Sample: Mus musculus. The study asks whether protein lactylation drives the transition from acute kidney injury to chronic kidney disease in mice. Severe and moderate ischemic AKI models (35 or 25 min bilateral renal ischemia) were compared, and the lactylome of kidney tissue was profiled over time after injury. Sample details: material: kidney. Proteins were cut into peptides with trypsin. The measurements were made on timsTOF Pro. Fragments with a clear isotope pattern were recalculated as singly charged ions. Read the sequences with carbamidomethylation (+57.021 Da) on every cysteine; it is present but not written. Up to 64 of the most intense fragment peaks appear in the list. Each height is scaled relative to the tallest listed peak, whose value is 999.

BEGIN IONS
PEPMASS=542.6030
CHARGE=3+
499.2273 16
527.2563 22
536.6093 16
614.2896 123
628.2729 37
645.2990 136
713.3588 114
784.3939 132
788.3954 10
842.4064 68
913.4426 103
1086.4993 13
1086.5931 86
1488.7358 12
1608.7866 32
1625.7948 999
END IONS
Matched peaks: 527.2563 [y4+], 614.2896 [y5+], 713.3588 [y6+], 784.3939 [y7+], 1488.7358 [y12+], 499.2273 [b4+], 628.2729 [b5+], 842.4064 [b6+], 913.4426 [b7+], 1625.7948 [precursor+]
Candidates, best first:
- HFVDEK[+86.0368]AVSENHK	good, 90%
Modified residues: hydroxyisobutyrylation on K6; Molecular formula: C71H108N20O24; Theoretical neutral mass: 1624.7845 Da; Precursor error: +1.6 ppm; Cleavages seen: 7 of 12; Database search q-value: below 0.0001; Source protein: Serine/threonine-protein phosphatase 2A activator (Ptpa, P58389); Taxon: Mus musculus; Precursor neutral mass: 1624.787 Da; Order not shown by the fragments: F2-D4, E10-K13